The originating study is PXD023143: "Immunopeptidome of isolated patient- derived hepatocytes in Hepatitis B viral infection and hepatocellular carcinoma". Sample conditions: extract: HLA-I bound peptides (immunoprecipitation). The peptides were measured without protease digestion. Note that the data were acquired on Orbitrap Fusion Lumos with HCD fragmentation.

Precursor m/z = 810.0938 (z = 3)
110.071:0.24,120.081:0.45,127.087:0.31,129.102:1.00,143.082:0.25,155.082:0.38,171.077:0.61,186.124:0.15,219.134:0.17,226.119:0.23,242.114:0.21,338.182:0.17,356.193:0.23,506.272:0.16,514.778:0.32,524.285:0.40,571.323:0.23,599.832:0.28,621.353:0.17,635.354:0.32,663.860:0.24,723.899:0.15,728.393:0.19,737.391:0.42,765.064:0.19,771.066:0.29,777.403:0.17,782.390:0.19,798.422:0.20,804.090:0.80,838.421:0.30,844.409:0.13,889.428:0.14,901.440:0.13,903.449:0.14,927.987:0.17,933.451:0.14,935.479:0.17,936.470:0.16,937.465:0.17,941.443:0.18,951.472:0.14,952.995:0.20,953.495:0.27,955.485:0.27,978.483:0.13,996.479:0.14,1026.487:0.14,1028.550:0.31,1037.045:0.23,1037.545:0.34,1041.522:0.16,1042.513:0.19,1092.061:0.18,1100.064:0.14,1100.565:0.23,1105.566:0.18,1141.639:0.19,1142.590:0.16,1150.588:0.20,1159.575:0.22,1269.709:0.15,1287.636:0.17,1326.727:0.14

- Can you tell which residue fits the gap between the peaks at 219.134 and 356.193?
  Gap 137.059: histidine (H), residue mass 137.059.

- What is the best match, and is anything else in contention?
  KTSNVAREAALGAGFSDKTPAHTV, very high

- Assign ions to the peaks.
  219.134  y2
356.193  y3
524.285  y5
955.485  y9
1159.575  y11
1287.636  y13
1100.064  y22^2
1150.588  y23^2
1028.550  b10
514.778  b10^2
1141.639  b11
571.323  b11^2
599.832  b12^2
635.354  b13^2
1326.727  b14
663.860  b14^2
737.391  b15^2
838.421  b17^2
952.995  b19^2
1037.045  b21^2
1105.566  b22^2
338.182  y3-H2O
506.272  y5-H2O
937.465  y9-H2O
728.393  b15-H2O^2
804.090  parent-H2O^3
143.082  internal AA
110.071  H immonium
120.081  F immonium
953.495  b19^2 M+1
1037.545  b21^2 M+1
1100.565  y22^2 M+1

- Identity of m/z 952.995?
  m/z 952.995 = b19^2; the first 19 residues (KTSNVAREAALGAGFSDKT), charge 2+.

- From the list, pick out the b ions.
  b10, b11, b12, b13, b14, b15, b17, b19, b21 and b22.

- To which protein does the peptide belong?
  Trifunctional enzyme subunit beta, mitochondrial (HADHB, P55084), residues 111 to 134.